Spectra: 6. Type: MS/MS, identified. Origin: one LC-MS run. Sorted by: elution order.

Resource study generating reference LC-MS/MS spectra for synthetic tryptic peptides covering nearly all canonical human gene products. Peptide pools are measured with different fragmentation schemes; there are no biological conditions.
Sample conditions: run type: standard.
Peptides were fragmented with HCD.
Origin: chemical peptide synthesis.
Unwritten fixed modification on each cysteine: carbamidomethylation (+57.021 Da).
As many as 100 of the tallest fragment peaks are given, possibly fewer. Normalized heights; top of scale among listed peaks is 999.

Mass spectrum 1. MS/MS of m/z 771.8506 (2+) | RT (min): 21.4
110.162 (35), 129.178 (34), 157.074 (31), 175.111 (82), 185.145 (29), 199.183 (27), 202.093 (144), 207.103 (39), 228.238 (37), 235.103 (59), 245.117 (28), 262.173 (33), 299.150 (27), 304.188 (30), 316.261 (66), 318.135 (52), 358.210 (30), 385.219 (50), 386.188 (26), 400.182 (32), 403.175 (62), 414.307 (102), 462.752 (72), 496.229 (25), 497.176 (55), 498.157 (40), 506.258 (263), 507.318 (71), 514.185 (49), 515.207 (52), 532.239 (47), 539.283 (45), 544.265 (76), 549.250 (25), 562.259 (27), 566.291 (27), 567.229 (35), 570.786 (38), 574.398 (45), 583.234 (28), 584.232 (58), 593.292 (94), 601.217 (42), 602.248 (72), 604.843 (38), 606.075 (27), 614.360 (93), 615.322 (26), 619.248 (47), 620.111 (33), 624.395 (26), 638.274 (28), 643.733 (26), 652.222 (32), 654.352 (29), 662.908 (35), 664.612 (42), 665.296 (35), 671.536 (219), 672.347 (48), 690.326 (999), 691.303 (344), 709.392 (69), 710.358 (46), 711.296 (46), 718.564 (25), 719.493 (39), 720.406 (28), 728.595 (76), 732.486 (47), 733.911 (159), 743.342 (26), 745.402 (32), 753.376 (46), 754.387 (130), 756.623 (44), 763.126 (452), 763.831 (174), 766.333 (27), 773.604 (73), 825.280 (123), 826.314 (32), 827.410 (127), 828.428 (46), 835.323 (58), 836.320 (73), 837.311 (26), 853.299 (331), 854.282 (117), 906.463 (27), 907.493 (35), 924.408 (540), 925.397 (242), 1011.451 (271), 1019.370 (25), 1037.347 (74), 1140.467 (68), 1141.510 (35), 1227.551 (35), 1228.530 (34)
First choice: SNNSESPHPSPFSR (90%)
Peak identities:
506.258 y9++
514.185 b5-H2O
562.259 y10-NH3++
570.786 y10++
601.217 b6-H2O
672.347 y6-H2O
827.410 y7
835.323 b8-H2O
836.320 b8-NH3
906.463 y8-H2O
1227.551 y11

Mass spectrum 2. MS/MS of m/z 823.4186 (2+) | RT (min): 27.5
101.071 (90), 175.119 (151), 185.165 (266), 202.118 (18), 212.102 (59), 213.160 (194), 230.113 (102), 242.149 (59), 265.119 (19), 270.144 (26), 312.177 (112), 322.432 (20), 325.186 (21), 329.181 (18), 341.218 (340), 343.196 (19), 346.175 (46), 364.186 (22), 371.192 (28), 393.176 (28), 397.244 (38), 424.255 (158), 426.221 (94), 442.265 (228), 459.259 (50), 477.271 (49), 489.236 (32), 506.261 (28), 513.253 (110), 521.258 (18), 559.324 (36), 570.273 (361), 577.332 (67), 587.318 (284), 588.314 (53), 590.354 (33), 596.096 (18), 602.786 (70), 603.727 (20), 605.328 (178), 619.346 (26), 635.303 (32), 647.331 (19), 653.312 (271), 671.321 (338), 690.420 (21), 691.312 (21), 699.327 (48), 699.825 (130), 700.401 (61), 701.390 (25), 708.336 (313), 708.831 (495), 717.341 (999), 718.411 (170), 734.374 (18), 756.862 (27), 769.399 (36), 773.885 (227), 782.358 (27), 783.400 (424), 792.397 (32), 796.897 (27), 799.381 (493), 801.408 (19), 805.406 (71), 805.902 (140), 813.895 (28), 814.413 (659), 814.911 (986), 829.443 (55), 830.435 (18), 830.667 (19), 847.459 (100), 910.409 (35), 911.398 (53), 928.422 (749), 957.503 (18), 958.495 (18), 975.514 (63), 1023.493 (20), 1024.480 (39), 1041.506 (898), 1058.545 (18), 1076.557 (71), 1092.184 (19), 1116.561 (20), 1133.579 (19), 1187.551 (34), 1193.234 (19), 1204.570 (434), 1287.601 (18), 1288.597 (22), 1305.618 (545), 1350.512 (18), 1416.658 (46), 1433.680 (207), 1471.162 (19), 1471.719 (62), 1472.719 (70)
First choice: VIQTYLEQTGSNHR (99%)
Peak identities:
101.071 Imm-Q
175.119 y1
185.165 a2
202.118 int(QT-CO)
212.102 int(QT-H2O)
213.160 b2
230.113 int(QT)
242.149 int(IQ)
265.119 int(TY)
312.177 y2
325.186 int(IQT-H2O)
341.218 b3
343.196 int(IQT)
371.192 int(LEQ)
393.176 int(QTY)
424.255 b4-H2O
426.221 y3
442.265 b4
506.261 int(IQTY)
513.253 y4
521.258 y9++
570.273 y5
577.332 a5
587.318 b5-H2O
602.786 y10++
605.328 b5
653.312 y11++
671.321 y6
690.420 a6
700.401 b6-H2O
701.390 b6-NH3
708.336 y12-H2O++
708.831 y12-NH3++
717.341 y12++
718.411 b6
773.885 y13++
782.358 y7-NH3
799.381 y7
814.413 parent-H2O++
814.911 parent-NH3++
829.443 b7-H2O
830.435 b7-NH3
847.459 b7
910.409 y8-H2O
911.398 y8-NH3
928.422 y8
957.503 b8-H2O
958.495 b8-NH3
975.514 b8
1023.493 y9-H2O
1024.480 y9-NH3
1041.506 y9
1058.545 b9-H2O
1076.557 b9
1116.561 b10-NH3
1133.579 b10
1187.551 y10-NH3
1204.570 y10
1287.601 y11-H2O
1288.597 y11-NH3
1305.618 y11
1416.658 y12-NH3
1433.680 y12
1471.719 b13
1472.719 b13 M+1

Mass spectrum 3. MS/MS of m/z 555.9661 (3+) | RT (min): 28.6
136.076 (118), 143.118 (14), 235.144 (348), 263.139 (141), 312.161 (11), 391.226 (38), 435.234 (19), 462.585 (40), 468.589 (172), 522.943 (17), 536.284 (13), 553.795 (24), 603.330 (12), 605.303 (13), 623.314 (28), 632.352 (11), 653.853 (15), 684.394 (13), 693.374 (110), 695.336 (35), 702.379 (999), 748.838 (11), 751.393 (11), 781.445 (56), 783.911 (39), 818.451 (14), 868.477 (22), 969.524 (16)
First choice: VYPTVHTSPPPETLK (99%)
Peak identities:
136.076 Imm-Y
235.144 a2
263.139 b2
391.226 y7++
435.234 int(PTVH)
468.589 y13+++
522.943 y14+++
536.284 int(PTVHT)
553.795 y10++
603.330 y11++
623.314 int(PTVHTS)
653.853 y12++
684.394 y6
693.374 y13-H2O++
702.379 y13++
751.393 b14-H2O++
781.445 y7
783.911 y14++
868.477 y8
969.524 y9

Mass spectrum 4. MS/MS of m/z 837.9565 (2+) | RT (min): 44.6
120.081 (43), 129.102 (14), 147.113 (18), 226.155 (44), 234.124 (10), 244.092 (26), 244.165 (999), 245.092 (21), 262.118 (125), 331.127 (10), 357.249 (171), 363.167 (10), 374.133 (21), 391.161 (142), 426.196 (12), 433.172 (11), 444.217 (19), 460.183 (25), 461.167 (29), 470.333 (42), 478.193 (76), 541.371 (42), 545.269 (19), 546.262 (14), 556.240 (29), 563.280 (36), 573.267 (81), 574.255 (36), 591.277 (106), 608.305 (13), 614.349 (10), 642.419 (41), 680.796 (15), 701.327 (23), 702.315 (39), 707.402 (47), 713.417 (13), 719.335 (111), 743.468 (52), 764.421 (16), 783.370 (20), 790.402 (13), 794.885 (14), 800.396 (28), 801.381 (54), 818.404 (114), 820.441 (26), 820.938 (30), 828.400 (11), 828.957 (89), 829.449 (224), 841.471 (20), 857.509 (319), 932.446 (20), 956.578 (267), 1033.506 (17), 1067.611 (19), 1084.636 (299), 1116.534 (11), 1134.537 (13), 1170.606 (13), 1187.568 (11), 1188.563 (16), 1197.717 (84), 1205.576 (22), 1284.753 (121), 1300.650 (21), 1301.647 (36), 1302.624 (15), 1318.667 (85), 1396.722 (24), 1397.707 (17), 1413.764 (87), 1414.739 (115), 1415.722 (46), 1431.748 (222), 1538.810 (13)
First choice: FNESLQVNTTALIPK (99%)
Peak identities:
120.081 Imm-F
129.102 y1-H2O
147.113 y1
226.155 y2-H2O
234.124 a2
244.092 int(NE)
244.165 y2
245.092 b2-NH3
262.118 b2
331.127 int(NES)
357.249 y3
363.167 a3
374.133 b3-NH3
391.161 b3
460.183 b4-H2O
461.167 b4-NH3
470.333 y4
478.193 b4
541.371 y5
563.280 a5
573.267 b5-H2O
574.255 b5-NH3
591.277 b5
642.419 y6
701.327 b6-H2O
702.315 b6-NH3
707.402 y13++
719.335 b6
743.468 y7
764.421 y14++
800.396 b7-H2O
801.381 b7-NH3
818.404 b7
828.957 parent-H2O++
829.449 parent-NH3++
857.509 y8
932.446 b8
956.578 y9
1067.611 y10-NH3
1084.636 y10
1116.534 b10-H2O
1134.537 b10
1187.568 b11-H2O
1188.563 b11-NH3
1197.717 y11
1205.576 b11
1284.753 y12
1300.650 b12-H2O
1301.647 b12-NH3
1318.667 b12
1431.748 b13

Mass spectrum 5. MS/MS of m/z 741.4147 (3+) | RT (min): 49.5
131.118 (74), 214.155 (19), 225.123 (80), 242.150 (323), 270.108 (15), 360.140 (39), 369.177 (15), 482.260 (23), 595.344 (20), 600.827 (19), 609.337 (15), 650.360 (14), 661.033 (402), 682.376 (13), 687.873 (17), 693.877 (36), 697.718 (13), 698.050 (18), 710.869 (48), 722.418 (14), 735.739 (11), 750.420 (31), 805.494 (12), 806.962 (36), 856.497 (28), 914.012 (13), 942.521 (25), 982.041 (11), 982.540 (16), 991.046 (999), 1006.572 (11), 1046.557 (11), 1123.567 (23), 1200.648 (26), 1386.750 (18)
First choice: LQPGDVLISVGHANVLGYTLR (99%)
Peak identities:
214.155 a2
225.123 b2-NH3
242.150 b2
270.108 int(PGD)
369.177 int(PGDV)
482.260 int(PGDVL)
595.344 int(PGDVLI)
600.827 y11++
609.337 y5
650.360 y12++
661.033 y19+++
693.877 y13++
722.418 y6
735.739 parent-NH3+++
750.420 y14++
806.962 y15++
856.497 y16++
914.012 y17++
942.521 y18++
982.041 y19-H2O++
982.540 y19-NH3++
991.046 y19++
1006.572 y9
1046.557 y20-NH3++
1200.648 y11
1386.750 y13

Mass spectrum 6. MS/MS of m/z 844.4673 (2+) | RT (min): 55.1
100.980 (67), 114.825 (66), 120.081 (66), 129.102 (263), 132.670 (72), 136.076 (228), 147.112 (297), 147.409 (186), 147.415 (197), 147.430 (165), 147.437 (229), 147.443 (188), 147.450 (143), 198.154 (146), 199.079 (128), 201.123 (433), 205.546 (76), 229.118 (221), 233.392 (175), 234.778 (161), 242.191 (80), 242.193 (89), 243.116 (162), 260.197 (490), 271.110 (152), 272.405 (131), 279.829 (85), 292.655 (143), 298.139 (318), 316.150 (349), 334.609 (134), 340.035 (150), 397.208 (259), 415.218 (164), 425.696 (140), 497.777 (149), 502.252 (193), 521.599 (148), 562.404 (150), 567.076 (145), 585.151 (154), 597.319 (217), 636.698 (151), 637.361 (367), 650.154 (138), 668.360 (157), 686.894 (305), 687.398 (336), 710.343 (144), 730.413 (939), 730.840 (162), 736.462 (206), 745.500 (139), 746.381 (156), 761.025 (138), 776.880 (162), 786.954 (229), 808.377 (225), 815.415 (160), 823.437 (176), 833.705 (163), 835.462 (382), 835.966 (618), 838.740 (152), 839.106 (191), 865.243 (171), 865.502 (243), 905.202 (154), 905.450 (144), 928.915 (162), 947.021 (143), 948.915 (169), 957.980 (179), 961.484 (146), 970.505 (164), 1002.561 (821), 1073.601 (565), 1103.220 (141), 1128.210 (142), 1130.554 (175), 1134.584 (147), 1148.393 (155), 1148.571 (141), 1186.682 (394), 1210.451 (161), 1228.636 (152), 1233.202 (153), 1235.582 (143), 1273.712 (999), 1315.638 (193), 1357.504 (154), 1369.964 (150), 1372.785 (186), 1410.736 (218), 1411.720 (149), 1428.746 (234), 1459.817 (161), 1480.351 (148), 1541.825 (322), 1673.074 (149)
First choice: DISVSLAHELYSLLK (99%)
Peak identities:
129.102 y1-H2O
136.076 Imm-Y
147.112 y1
201.123 a2
229.118 b2
260.197 y2
298.139 b3-H2O
316.150 b3
397.208 b4-H2O
415.218 b4
502.252 b5
597.319 b6-H2O
637.361 y11++
668.360 b7-H2O
686.894 y12++
687.398 y12++ M+1
730.413 y13++
736.462 y6
786.954 y14++
823.437 b8
835.462 parent-H2O++
835.966 parent-NH3++
865.502 y7
1002.561 y8
1073.601 y9
1186.682 y10
1228.636 b11
1273.712 y11
1315.638 b12
1372.785 y12
1410.736 b13-H2O
1428.746 b13
1459.817 y13
1541.825 b14